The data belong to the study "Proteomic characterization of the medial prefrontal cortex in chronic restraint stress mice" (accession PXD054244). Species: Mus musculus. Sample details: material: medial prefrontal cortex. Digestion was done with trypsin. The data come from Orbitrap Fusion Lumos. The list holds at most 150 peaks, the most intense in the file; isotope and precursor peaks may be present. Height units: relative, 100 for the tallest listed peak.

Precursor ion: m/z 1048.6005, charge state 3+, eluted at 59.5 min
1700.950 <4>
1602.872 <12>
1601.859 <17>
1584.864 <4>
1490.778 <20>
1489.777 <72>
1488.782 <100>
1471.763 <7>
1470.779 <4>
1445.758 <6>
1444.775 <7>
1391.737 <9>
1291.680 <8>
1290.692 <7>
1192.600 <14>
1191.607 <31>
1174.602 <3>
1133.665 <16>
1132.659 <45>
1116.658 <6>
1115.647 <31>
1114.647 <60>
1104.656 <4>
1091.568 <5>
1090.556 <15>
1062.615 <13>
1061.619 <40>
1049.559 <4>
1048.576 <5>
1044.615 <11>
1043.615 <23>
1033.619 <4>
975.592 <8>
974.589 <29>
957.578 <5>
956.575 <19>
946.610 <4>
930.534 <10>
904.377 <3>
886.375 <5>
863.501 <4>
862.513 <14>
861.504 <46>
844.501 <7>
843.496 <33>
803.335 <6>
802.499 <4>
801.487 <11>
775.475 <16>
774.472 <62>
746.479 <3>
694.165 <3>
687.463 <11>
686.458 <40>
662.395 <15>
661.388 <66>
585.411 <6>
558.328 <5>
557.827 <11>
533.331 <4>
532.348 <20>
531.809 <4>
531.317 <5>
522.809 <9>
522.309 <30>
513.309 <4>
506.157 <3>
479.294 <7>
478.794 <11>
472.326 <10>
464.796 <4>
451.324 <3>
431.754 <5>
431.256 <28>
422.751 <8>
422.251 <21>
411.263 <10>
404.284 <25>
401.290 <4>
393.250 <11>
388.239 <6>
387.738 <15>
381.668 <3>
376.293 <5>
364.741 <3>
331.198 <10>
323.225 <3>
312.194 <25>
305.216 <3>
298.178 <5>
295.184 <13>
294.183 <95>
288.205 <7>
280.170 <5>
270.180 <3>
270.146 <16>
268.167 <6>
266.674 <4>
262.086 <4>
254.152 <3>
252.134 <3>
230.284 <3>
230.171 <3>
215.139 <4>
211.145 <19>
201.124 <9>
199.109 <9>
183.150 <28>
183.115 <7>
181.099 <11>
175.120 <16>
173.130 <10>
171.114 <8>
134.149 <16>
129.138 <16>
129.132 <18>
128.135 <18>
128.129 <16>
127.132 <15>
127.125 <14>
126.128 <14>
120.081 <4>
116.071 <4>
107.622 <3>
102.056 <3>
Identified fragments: 102.06 Imm-E, 126.13 reporter ion, 127.13 reporter ion, 127.13 reporter ion, 128.13 reporter ion, 128.14 reporter ion, 129.13 reporter ion, 129.14 reporter ion, 134.15 reporter ion, 171.11 PT-CO internal, 173.13 LS-CO internal, 175.12 y1+, 181.10 PT-H2O internal, 183.12 LS-H2O internal, 183.15 PL-CO internal, 199.11 PT internal, 201.12 LS internal, 211.15 PL internal, 215.14 LT internal, 262.09 TC(+57.02) internal, 288.21 y2+, 294.18 PLT-H2O internal, 295.18 PLT-H2O internal isotope, 298.18 PTV internal, 305.22 whole tag, 312.19 PLT internal, 376.29 a1+, 401.29 y3+, 404.28 b1+, 411.26 PLTV internal, 472.33 y4+, 506.16 TC(+57.02)ED internal, 532.35 b2+, 585.41 y5+, 661.39 b3+, 662.40 b3+ isotope, 686.46 y6+, 687.46 y6+ isotope, 746.48 a4+, 774.47 b4+, 775.48 b4+ isotope, 801.49 y7+, 843.50 b5-H2O+, 844.50 b5-H2O+ isotope, 861.50 b5+, 862.51 b5+ isotope, 930.53 y8+, 956.58 b6-H2O+, 957.58 b6-H2O+ isotope, 974.59 b6+, 975.59 b6+ isotope, 1043.62 b7-H2O+, 1044.62 b7-H2O+ isotope, 1061.62 b7+, 1062.62 b7+ isotope, 1090.56 y9+, 1091.57 y9+ isotope, 1114.65 b8-H2O+, 1115.65 b8-H2O+ isotope, 1116.66 b8-H2O+ 2nd isotope, 1132.66 b8+, 1133.67 b8+ isotope, 1191.61 y10+, 1192.60 y10+ isotope, 1290.69 y11+, 1391.74 y12+, 1470.78 y13-H2O+, 1471.76 y13-NH3+, 1488.78 y13+, 1489.78 y13+ isotope, 1490.78 y13+ 2nd isotope, 1601.86 y14+, 1602.87 y14+ isotope, 1700.95 y15+
Plausible peptides:
#1 (+304.21)-VQELSLSAPLTVLPTVTC(+57.02)EDTIAILR	fairly confident, 90%
Modifications: a TMTpro tag on the N-terminus and carbamidomethylation on C18; Chemical formula: C133[13C]7H240N32[15N]2O44S; Theoretical neutral mass: 3142.7484 Da; Backbone bonds with an ion: 23 of 25; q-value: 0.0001; Source protein: Cystathionine beta-synthase (Cbs, Q91WT9); Neutral mass: 3142.780 Da; Residues whose order the peaks leave open: P9-T11